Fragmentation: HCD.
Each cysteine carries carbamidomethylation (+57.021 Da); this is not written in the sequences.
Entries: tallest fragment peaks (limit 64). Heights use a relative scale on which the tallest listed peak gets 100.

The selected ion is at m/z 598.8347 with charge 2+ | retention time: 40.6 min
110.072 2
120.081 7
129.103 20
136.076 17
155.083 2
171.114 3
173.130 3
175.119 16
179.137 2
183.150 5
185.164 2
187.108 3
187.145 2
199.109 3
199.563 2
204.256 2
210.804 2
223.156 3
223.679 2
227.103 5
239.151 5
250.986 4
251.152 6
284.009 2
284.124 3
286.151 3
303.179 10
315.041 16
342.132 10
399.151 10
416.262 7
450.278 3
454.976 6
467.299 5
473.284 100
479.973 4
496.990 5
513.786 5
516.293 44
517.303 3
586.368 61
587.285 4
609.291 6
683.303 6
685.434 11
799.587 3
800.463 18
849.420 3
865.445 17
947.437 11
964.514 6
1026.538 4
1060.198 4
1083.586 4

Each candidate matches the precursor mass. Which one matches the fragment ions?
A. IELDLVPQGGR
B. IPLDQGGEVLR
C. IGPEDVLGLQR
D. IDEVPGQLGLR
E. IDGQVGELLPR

(C)
Ion matches (b and y): 2 for A, 2 for B, 10 for C, 3 for D and 2 for E.

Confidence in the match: 99%
Fragment annotation: y1 175.119, y2 303.179, y3 416.262, y4 473.284, y5 586.368, y6 685.434, y7 800.463, y9²⁺ 513.786, y10 1083.586, b2 171.114, y2-NH3 286.151, int. GP 155.083, int. PE-CO 199.109, int. PE 227.103, int. GPE 284.124, int. PED 342.132, int. GPED 399.151